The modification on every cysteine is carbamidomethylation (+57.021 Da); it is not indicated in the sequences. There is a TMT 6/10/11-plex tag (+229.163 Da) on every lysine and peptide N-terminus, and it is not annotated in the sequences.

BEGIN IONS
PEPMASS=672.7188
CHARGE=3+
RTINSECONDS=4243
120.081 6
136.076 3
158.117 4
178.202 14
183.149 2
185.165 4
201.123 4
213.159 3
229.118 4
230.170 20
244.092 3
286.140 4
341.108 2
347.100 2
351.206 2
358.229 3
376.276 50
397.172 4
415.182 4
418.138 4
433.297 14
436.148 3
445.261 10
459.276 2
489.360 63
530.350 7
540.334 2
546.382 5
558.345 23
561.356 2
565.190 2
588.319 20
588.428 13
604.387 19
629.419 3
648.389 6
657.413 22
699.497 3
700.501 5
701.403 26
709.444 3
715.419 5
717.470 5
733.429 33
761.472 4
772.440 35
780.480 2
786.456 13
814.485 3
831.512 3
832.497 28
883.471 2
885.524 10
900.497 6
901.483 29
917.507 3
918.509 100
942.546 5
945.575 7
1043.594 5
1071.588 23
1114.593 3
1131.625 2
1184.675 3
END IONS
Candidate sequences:
- ASAELALGENNEVLK [firm, 99%]
Bond coverage: 12 of 14
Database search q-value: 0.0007
Stretches of unproven order: A1-A3
Interpreted peaks:
| m/z | ion |
|---|---|
| 230.170 | whole tag |
| 376.276 | y(1) |
| 459.276 | b(3) |
| 489.360 | y(2) |
| 588.319 | b(4) |
| 588.428 | y(3) |
| 701.403 | b(5) |
| 717.470 | y(4) |
| 772.440 | b(6) |
| 814.485 | y(5)-NH3 |
| 831.512 | y(5) |
| 885.524 | b(7) |
| 942.546 | b(8) |
| 1043.594 | a(9) |
| 1071.588 | b(9) |
| 1114.593 | y(8)-NH3 |
| 1131.625 | y(8) |

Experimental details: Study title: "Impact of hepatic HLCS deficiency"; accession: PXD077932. The sample analysed here came from Mus musculus. Digestion protease: trypsin. Instrument: Orbitrap Fusion Lumos, HCD.